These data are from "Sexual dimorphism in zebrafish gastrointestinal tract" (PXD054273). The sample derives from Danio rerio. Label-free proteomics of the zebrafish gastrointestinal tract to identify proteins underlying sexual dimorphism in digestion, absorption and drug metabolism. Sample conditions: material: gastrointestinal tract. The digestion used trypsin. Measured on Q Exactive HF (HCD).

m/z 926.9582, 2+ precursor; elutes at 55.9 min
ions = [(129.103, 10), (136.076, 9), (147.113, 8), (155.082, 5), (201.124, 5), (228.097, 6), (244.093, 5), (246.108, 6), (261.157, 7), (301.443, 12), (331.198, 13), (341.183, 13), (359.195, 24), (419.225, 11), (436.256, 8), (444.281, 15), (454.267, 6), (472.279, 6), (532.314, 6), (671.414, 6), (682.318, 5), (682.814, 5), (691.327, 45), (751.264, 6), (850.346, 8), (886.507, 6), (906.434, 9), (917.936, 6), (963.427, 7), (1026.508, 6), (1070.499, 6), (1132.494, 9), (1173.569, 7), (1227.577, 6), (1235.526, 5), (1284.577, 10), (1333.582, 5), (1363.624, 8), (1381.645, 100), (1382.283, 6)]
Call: LSTGLPGGTYC(cam)DVISGQK (confidence 99%)
Modifications: carbamidomethylation on C11; Chemical formula: C79H129N21O28S; Calculated mass: 1851.9037 Da; Protein: Alpha-amylase (amy2a, Q6P5J0)
Annotation:
129.103	y(1)-H2O
136.076	Imm-Y
147.113	y(1)
155.082	internal-PG
201.124	b(2)
228.097	internal-STG-H2O
246.108	internal-STG
331.198	a(4)
341.183	b(4)-H2O
359.195	b(4)
419.225	y(4)
444.281	a(5)
454.267	b(5)-H2O
472.279	b(5)
532.314	y(5)
682.318	y(13)-H2O²⁺
682.814	y(13)-NH3²⁺
691.327	y(13)²⁺
906.434	y(8)
1227.577	y(11)
1284.577	y(12)
1363.624	y(13)-H2O
1381.645	y(13)